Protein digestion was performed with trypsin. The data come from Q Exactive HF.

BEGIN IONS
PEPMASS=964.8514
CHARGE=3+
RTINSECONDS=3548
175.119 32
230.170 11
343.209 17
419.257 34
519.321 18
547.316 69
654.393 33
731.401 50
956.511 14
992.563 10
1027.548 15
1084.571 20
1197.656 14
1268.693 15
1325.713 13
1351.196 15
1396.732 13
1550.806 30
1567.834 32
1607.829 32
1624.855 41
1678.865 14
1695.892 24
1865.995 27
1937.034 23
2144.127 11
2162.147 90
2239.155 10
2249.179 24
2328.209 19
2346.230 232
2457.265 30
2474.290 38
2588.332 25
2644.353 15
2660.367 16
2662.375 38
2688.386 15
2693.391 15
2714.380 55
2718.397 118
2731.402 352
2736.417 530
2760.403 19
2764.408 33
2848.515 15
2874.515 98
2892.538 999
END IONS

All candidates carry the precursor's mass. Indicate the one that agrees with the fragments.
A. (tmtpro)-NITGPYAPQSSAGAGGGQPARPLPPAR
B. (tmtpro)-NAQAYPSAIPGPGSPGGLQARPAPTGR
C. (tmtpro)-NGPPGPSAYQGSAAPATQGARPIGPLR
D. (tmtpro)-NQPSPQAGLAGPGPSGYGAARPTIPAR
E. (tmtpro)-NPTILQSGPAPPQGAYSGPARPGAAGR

Answer: D
b and y ions that find a matching peak: 5 for A, 4 for B, 4 for C, 22 for D and 4 for E.

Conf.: 0.99
Peak assignments:
y1: 175.119
y3: 343.209
b1: 419.257
a2: 519.321
b2: 547.316
y6: 654.393
b4: 731.401
b6: 956.511
y10-NH3: 992.563
b7: 1027.548
b8: 1084.571
b9: 1197.656
b10: 1268.693
b11: 1325.713
b26-NH3++: 1351.196
y14-NH3: 1396.732
y16-NH3: 1550.806
y16: 1567.834
y17-NH3: 1607.829
y17: 1624.855
y18-NH3: 1678.865
y18: 1695.892
y20: 1865.995
y21: 1937.034
y23-H2O: 2144.127
y23: 2162.147
b21: 2239.155
y24: 2249.179
y25-H2O: 2328.209
y25: 2346.230
y26-NH3: 2457.265
y26: 2474.290
precursor: 2892.538